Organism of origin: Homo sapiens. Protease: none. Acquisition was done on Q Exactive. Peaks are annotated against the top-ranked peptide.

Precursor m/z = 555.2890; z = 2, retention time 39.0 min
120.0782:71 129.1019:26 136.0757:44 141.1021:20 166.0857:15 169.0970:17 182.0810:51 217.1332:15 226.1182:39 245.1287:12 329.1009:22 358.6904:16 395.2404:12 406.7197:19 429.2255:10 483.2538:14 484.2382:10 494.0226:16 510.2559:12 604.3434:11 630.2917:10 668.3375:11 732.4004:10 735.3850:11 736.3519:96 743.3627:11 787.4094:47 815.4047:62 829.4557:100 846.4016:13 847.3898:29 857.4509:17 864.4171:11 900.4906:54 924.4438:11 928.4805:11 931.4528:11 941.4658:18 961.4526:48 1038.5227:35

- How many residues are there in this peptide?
  Number of residues: 9.

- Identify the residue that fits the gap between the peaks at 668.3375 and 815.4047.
  A difference of 147.0672 is observed; it matches phenylalanine (F), residue mass 147.0684.

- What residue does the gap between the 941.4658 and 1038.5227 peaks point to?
  Delta = 97.0569; match: proline (P) (residue mass 97.0528).

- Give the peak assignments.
    182.0810 y1
  941.4658 y7
  1038.5227 y8
  169.0970 b2
  668.3375 b6
  815.4047 b7
  928.4805 b8
  924.4438 y7-NH3
  141.1021 a2
  787.4094 a7
  900.4906 a8
  483.2538 int PQEK
  120.0782 imm F
  136.0757 imm Y

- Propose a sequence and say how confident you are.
  #1 APQEKNFLY, very strong

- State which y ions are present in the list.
  y1, y7 and y8.